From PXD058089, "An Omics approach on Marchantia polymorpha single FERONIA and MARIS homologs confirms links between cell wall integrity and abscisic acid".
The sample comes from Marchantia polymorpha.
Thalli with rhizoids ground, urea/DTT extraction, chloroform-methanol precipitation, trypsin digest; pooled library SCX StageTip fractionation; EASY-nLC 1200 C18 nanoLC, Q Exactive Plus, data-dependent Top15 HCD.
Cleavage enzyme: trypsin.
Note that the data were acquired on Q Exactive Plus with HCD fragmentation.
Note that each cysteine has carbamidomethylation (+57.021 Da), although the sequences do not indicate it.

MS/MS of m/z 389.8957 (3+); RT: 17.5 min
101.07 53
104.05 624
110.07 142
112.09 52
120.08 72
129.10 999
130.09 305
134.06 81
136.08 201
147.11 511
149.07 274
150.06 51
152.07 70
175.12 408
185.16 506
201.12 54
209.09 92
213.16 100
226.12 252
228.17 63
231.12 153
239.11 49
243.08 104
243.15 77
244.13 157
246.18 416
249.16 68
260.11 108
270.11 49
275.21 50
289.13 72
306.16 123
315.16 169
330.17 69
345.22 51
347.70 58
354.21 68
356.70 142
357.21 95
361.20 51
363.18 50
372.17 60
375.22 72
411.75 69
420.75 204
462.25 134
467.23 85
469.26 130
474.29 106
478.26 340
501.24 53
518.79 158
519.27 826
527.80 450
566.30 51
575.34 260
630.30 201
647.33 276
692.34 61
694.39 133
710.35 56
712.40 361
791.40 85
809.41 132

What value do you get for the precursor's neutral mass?
A neutral mass of 1166.665 Da follows from (m/z − 1.00728) × 3.

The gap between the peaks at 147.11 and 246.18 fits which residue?
The gap comes to 99.07. The residue that fits is valine (V), residue mass 99.07.

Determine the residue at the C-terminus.
That is lysine (K).

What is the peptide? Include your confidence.
IVDKHTVEVK
Conf.: 0.99

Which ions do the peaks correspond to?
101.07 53 ?
104.05 624 ?
110.07 142 imm. H
112.09 52 ?
120.08 72 ?
129.10 999 y1-H2O
130.09 305 y1-NH3
134.06 81 ?
136.08 201 ?
147.11 511 y1
149.07 274 ?
150.06 51 ?
152.07 70 ?
175.12 408 ?
185.16 506 a2
201.12 54 internal TV
209.09 92 ?
213.16 100 b2
226.12 252 ?
228.17 63 y2-H2O
231.12 153 ?
239.11 49 internal HT
243.08 104 ?
243.15 77 ?
244.13 157 internal DK
246.18 416 y2
249.16 68 ?
260.11 108 ?
270.11 49 ?
275.21 50 ?
289.13 72 ?
306.16 123 ?
315.16 169 ?
330.17 69 internal TVE
345.22 51 ?
347.70 58 b6 2+
354.21 68 ?
356.70 142 y6 2+
357.21 95 y3-H2O
361.20 51 ?
363.18 50 ?
372.17 60 ?
375.22 72 y3
411.75 69 y7-H2O 2+
420.75 204 y7 2+
462.25 134 ?
467.23 85 internal HTVE
469.26 130 y8-H2O 2+
474.29 106 y4
478.26 340 y8 2+
501.24 53 ?
518.79 158 y9-H2O 2+
519.27 826 ?
527.80 450 y9 2+
566.30 51 ?
575.34 260 y5
630.30 201 ?
647.33 276 ?
692.34 61 ?
694.39 133 b6
710.35 56 ?
712.40 361 y6
791.40 85 ?
809.41 132 ?

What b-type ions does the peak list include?
b2 and b6.

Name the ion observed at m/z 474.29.
m/z 474.29, ion y4, the last 4 residues (VEVK), charge 1+.

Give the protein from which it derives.
Glutathione reductase (Mp_1g25390, A0AAF6AU61), residues 140 to 149 (not unique: other genes encoding it, 1).

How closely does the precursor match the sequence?
Referenced to the computed m/z of 389.8959, the error is -0.6 ppm.